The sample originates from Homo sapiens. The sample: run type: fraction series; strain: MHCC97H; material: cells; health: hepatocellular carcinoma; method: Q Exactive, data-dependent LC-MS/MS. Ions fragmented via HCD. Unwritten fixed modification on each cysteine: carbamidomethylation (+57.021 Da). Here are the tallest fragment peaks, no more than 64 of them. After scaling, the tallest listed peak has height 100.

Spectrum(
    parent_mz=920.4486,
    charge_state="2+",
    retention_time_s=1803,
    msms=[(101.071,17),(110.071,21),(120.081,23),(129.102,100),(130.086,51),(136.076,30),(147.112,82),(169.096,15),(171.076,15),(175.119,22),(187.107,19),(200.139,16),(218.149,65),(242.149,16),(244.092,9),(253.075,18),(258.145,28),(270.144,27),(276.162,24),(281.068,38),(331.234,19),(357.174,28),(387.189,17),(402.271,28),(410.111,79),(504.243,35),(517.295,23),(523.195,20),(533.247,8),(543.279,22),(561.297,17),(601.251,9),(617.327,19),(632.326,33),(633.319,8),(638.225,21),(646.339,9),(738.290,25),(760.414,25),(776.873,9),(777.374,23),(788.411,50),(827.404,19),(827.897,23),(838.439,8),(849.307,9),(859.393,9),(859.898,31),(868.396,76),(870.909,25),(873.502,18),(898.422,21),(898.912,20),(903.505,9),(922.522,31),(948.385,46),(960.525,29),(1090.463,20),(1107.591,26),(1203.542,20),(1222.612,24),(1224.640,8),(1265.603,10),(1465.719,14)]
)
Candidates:
1) VSTSNEDFSLKDDALAK (99%)
Modifications: none; Chemical formula: C78H126N20O31; Monoisotopic mass: 1838.8898 Da; Error: -3.9 ppm; Matched intensity: 44%; Cleavages seen: 15 of 16; Source protein: Probable helicase senataxin (SETX, Q7Z333); Location: 758-774; Neutral mass: 1838.883 Da
Marked peaks: 147.112 y1; 218.149 y2; 331.234 y3; 402.271 y4; 517.295 y5; 632.326 y6; 760.414 y7; 873.502 y8; 960.525 y9; 1107.591 y10; 1222.612 y11; 1465.719 y13; 776.873 y14 2+; 827.404 y15 2+; 870.909 y16 2+; 187.107 b2; 129.102 y1-H2O; 130.086 y1-NH3; 200.139 y2-H2O; 169.096 b2-H2O; 270.144 b3-H2O; 357.174 b4-H2O; 601.251 b6-NH3; 120.081 imm F